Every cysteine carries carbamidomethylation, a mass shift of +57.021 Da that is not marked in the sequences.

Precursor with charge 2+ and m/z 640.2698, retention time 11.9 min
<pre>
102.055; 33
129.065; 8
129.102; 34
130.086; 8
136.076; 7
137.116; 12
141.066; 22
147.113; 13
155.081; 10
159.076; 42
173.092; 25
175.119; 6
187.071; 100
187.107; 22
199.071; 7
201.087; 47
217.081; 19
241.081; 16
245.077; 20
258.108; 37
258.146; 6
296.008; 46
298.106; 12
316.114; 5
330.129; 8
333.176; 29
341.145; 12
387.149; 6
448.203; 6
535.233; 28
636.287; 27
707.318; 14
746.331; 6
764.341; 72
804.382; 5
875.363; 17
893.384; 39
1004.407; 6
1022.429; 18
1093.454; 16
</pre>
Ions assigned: 147.11: y1 +K, 333.18: y3 +GE, 448.20: y4 +D, 535.23: y5 +S, 636.29: y6 +T, 707.32: y7 +A, 764.34: y8 +G, 893.38: y9 +E, 1022.43: y10 +E, 1093.45: y11 +A, 187.07: b2 +GE, 258.11: b3 +A, 387.15: b4 +E, 129.10: y1-H2O, 130.09: y1-NH3, 258.15: y2-H2O, 746.33: y8-H2O, 875.36: y9-H2O, 1004.41: y10-H2O, 159.08: a2, 129.07: int. GA, 155.08: int. AT-H2O, 173.09: int. AT, 201.09: int. EA, 316.11: int. EEG, 330.13: int. EAE, 102.06: immonium E
Best hit: GEAEEGATSDGEK, probability 99%
Modifications: none; Calculated monoisotopic mass: 1278.5212 Da; Share of listed intensity explained: 76%; Protein match: A-kinase anchor protein 12 (AKAP12, Q02952); Neutral mass: 1278.525 Da; Residues whose order the peaks leave open: G1-E2, G11-E12

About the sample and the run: Taxonomy: Homo sapiens. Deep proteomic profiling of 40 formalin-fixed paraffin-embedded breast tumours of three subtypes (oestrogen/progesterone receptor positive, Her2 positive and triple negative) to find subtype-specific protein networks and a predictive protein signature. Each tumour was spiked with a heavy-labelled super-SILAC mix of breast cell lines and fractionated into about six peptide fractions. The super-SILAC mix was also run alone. Sample conditions: material: breast tumour tissue (FFPE) spiked with super-SILAC mix. Note that fragmentation was by HCD.